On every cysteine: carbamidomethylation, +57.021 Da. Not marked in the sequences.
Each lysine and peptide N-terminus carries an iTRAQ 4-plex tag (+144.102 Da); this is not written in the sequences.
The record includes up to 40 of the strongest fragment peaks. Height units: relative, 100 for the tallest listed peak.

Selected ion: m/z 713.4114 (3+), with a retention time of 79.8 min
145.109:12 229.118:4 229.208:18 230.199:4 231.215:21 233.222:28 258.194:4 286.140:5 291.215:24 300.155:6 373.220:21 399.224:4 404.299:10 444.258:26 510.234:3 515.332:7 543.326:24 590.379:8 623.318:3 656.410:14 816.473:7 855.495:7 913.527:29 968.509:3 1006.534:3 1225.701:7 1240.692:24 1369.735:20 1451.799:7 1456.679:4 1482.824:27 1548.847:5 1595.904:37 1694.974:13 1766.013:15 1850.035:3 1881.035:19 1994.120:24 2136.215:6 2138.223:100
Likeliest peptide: LDAVLIEGNRPPEWIK, probability 0.99
Formula: C93[13C]6H160N24[15N]2O26 | Calculated monoisotopic mass: 2137.2139 Da | Error: -0.7 ppm | Share of listed intensity explained: 79% | Bonds covered: 12 of 15 | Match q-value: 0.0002 | Protein: UPF0102 protein NGO_1987 (NGO_1987, Q5F5E2) | Residues the ladder does not order: G8-R10, P12-E13
Labelled peaks:
145.109  intact tag
230.199  a1
258.194  b1
286.140  internal-DAV
291.215  y1
300.155  internal-IEG
373.220  b2
399.224  internal-DAVL
404.299  y2
444.258  b3
510.234  internal-PPEW
515.332  a4
543.326  b4
590.379  y3
623.318  internal-PPEWI
656.410  b5
816.473  y5
913.527  y6
1225.701  b10
1240.692  y9
1369.735  y10
1482.824  y11
1548.847  b13
1595.904  y12
1694.974  y13
1766.013  y14
1881.035  y15
2138.223  parent

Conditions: In terms of species, the sample is from Neisseria gonorrhoeae. Sample conditions: material: cells; medium: GC agar; time: 20 h growth; extract: whole-cell lysate, tryptic peptides; itraq channels: reference strain ATCC 49226 (114) and three cephalosporin-resistant clinical isolates (115, 116, 117). Proteins were digested with trypsin. Instrument = Q Exactive.